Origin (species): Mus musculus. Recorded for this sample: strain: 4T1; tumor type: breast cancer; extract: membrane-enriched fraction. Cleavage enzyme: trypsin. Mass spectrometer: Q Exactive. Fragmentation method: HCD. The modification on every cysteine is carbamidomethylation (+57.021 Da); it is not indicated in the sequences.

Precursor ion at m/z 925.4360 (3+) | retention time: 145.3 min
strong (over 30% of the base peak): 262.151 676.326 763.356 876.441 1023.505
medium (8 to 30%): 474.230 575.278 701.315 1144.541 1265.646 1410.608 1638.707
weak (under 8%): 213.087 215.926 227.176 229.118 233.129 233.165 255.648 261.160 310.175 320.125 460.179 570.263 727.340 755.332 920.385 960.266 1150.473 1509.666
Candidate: GTFGDMLDTPDPYVELFISTTPDSR (fairly high, 90%)
Modifications: none
Precursor mass error: +2.5 ppm
Share of listed intensity explained: 85%
Cleavages seen: 10 of 24
Protein: Cytosolic phospholipase A2 (Pla2g4a, P47713)
Position in protein: 33-57
Fragment annotation: internal PD = 213.087, internal LD = 229.118, internal LF-CO = 233.165, internal LF = 261.160, y2 = 262.151, internal FGD = 320.125, b5-H2O = 460.179, y4 = 474.230, y5 = 575.278, y6 = 676.326, internal PDPYVE = 701.315, y7 = 763.356, y8 = 876.441, b9-H2O = 920.385, y9 = 1023.505, b11 = 1150.473, y11 = 1265.646, b14 = 1509.666, b15 = 1638.707